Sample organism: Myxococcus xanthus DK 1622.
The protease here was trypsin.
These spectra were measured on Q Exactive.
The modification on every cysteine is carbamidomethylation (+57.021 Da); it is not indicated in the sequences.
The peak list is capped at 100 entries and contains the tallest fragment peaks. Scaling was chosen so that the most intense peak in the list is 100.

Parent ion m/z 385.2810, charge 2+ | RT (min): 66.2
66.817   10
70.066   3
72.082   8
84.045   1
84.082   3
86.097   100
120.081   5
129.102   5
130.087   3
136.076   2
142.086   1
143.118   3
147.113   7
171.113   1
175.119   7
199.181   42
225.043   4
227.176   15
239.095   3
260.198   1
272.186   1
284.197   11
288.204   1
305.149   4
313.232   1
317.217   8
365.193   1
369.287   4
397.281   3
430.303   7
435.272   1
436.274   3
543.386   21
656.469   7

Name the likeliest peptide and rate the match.
LIILGIK
Posterior probability: 99%
Other contenders: none

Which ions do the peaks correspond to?
imm(L/I) = 86.10; a2 = 199.18; y5 = 543.39; b2 = 227.18; int. ILG = 284.20; y3 = 317.22; y1 = 147.11; y6 = 656.47; y4 = 430.30; y1-H2O = 129.10; int. IILG = 397.28; y1-NH3 = 130.09; int. LG-CO = 143.12; imm(K-NH3) = 84.08; int. LG = 171.11; y2 = 260.20

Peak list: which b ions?
b2.

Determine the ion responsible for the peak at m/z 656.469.
Identity of m/z 656.469: y6 - the last 6 residues (IILGIK), charge 1+.

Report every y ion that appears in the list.
y1, y2, y3, y4, y5 and y6.

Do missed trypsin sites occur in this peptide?
Count: 0.